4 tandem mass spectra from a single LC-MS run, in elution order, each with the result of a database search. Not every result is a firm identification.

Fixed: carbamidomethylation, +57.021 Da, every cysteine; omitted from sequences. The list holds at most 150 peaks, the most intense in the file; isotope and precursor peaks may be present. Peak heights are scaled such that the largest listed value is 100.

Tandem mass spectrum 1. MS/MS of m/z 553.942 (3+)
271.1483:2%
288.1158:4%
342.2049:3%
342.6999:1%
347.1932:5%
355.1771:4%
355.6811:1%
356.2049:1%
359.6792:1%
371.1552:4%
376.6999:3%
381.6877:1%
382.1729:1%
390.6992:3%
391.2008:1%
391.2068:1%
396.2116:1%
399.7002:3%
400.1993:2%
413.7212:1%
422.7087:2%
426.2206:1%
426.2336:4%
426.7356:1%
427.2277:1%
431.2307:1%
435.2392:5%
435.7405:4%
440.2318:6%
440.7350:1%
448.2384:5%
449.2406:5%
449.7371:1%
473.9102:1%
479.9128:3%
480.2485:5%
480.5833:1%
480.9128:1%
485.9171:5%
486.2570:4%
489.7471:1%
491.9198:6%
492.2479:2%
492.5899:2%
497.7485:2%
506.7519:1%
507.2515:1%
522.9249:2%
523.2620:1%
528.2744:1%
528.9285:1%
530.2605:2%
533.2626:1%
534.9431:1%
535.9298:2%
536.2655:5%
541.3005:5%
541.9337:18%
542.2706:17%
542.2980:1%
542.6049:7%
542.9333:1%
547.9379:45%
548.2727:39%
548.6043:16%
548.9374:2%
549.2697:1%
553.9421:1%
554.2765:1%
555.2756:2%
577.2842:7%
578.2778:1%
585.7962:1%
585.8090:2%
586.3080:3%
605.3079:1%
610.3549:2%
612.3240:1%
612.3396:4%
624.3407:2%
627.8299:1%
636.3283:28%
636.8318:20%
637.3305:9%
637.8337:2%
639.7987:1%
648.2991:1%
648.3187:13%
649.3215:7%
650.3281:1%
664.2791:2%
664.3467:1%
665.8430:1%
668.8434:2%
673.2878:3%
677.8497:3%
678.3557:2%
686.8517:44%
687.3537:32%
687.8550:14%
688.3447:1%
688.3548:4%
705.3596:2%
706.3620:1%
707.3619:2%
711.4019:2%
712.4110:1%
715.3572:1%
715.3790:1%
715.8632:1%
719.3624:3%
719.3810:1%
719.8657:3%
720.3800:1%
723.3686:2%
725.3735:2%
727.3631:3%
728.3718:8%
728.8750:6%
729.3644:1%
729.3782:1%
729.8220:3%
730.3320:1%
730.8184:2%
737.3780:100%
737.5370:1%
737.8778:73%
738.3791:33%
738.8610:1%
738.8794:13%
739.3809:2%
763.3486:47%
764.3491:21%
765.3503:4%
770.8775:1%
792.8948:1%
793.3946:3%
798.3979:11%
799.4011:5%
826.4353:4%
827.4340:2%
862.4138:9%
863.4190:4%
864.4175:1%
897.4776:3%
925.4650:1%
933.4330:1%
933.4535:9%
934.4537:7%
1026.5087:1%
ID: not identified

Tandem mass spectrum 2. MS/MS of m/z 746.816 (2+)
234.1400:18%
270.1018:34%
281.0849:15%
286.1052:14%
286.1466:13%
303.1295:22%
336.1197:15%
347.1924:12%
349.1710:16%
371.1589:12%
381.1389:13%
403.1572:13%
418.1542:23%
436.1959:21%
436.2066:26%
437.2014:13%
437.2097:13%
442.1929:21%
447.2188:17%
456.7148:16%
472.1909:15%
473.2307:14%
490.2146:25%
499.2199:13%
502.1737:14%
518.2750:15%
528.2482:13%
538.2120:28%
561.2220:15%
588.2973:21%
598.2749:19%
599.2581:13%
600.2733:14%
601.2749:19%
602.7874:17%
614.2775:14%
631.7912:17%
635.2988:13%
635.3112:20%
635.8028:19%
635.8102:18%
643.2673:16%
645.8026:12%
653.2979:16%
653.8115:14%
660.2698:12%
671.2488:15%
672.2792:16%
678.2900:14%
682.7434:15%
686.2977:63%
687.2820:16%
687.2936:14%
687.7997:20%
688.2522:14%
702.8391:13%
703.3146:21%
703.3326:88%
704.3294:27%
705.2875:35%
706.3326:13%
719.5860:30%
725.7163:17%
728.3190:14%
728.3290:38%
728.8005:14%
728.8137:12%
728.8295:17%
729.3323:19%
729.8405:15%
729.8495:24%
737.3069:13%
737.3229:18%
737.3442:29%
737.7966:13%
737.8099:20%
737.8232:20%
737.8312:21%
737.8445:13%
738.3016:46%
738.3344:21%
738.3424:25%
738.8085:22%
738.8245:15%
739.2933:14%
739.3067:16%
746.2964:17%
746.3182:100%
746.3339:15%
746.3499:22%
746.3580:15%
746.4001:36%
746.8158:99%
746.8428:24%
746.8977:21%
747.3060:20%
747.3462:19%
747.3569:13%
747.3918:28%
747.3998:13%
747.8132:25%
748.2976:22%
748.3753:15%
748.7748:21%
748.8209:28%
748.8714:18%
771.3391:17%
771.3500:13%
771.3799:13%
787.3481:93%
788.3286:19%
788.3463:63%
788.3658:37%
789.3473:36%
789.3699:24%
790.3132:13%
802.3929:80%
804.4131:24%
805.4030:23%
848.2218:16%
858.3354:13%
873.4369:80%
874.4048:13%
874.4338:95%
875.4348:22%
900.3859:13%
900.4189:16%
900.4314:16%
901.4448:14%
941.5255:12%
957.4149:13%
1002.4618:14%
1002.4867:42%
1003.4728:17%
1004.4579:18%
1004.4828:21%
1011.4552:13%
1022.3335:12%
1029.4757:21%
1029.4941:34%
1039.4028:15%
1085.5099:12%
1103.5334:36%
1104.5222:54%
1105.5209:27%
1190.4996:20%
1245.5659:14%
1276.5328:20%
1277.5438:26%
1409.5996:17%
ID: TNSCELTSYSDSK isolated at M+1, 0.99
Calculated monoisotopic mass: 1490.6195 Da
Explained intensity: 20%
Protein's organism: Candidatus Lokiarchaeum
Fragment ions: 349.1710 (y3) | 436.2066 (y4) | 686.2977 (y6) | 787.3481 (y7) | 900.4314 (y8) | 1029.4757 (y9) | 1276.5328 (y11) | 303.1295 (b3) | 705.2875 (b6) | 1011.4552 (y9-H2O) | 286.1052 (b3-NH3) | 687.2820 (b6-H2O) | 688.2522 (b6-NH3) | 788.3286 (b7-H2O) | 1039.4028 (b9-NH3) | 737.3069 (precursor-H2O 2+) | 737.8099 (precursor-NH3 2+) | 746.3182 (precursor 2+) | 437.2097 (y4 13C) | 788.3463 (y7 13C) | 789.3473 (y7 13C2) | 1277.5438 (y11 13C)

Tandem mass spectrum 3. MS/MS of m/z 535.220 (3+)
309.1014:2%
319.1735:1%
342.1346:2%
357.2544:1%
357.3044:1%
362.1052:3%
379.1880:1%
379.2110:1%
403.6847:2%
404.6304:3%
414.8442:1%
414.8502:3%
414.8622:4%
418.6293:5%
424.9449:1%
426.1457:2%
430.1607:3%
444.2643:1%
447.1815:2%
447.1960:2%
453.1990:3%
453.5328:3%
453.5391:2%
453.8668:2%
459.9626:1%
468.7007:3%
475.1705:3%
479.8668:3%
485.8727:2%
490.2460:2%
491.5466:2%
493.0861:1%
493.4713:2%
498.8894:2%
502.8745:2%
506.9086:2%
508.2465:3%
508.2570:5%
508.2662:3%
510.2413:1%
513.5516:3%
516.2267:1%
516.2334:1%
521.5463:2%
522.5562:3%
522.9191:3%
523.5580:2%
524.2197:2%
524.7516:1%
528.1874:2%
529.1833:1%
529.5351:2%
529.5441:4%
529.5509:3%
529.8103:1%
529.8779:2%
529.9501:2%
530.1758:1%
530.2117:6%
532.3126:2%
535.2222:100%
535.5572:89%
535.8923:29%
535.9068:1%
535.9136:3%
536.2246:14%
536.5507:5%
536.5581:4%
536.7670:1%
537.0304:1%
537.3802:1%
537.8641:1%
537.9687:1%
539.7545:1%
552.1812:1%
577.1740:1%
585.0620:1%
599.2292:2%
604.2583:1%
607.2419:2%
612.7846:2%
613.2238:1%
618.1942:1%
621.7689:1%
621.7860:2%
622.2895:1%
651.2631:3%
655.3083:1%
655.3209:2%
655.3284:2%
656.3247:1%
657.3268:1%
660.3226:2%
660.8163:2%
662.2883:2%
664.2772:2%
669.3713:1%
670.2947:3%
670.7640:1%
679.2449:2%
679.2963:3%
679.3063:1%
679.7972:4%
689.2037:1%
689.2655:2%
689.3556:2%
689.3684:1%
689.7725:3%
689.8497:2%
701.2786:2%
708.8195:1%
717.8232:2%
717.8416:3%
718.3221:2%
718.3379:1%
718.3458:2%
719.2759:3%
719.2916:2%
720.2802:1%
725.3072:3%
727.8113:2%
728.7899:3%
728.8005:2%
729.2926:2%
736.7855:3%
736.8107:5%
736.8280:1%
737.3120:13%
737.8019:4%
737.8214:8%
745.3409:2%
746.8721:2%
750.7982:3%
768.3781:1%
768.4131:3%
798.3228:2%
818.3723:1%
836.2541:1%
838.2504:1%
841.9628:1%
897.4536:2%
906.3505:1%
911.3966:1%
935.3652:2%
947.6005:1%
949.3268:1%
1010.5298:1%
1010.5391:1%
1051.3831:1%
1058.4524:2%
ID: no reliable match

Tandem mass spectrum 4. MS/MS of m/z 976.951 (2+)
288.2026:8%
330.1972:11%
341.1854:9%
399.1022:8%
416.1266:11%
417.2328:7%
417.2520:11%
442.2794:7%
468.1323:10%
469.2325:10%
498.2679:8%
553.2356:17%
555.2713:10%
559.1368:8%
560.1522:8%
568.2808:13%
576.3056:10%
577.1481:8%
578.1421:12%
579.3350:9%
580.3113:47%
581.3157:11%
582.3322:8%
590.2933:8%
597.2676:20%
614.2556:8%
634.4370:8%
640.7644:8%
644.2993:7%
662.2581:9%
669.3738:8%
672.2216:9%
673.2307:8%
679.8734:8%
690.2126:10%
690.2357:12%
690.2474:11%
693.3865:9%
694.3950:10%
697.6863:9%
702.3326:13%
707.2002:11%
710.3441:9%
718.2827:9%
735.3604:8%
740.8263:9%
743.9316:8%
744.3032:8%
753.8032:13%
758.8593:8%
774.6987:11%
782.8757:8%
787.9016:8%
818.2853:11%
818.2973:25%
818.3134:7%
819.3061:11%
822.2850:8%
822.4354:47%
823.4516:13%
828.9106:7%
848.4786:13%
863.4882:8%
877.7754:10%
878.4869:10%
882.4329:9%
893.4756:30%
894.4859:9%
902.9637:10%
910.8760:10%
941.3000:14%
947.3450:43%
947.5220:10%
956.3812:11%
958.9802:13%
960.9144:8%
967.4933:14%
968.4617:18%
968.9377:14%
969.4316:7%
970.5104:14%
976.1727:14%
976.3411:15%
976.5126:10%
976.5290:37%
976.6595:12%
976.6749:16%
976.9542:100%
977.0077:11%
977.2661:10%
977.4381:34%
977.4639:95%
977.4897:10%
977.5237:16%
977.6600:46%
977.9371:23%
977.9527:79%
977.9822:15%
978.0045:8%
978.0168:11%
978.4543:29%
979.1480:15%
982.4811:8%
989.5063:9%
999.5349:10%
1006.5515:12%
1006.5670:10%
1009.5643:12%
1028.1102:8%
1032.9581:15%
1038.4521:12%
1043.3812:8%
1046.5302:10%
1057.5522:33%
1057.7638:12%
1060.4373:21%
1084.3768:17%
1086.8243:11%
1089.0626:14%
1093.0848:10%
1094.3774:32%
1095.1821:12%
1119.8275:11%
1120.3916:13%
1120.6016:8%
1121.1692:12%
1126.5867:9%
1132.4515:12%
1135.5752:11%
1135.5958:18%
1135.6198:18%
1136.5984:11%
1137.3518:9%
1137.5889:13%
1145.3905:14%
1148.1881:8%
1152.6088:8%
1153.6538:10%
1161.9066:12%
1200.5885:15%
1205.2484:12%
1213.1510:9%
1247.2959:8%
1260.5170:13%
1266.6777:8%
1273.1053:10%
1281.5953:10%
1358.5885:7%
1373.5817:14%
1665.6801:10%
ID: N[Deamidated]GDCELQELAEIYEIR, 0.98
Calculated monoisotopic mass: 1951.8833 Da
Explained intensity: 23%
Protein's organism: Candidatus Lokiarchaeum
Fragment ions: 288.2026 (y2) | 417.2520 (y3) | 580.3113 (y4) | 693.3865 (y5) | 822.4354 (y6) | 893.4756 (y7) | 1006.5515 (y8) | 1135.5958 (y9) | 577.1481 (b5) | 690.2357 (b6) | 818.2973 (b7) | 947.3450 (b8) | 1060.4373 (b9) | 1260.5170 (b11) | 1373.5817 (b12) | 1665.6801 (b14) | 679.8734 (y11-H2O 2+) | 559.1368 (b5-H2O) | 672.2216 (b6-H2O) | 1043.3812 (b9-NH3) | 976.9542 (precursor 2+) | 581.3157 (y4 13C) | 819.3061 (b7 13C) | 894.4859 (y7 13C) | 1136.5984 (y9 13C)

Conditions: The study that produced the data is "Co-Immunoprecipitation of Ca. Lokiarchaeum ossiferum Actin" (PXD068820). Species: Candidatus Lokiarchaeum ossiferum. Recorded for this sample: material: formaldehyde-crosslinked cell lysate; treatment: IgG beads (control); extract: immunoprecipitation, on-bead digest. Cleavage enzyme: trypsin. Run on timsTOF HT.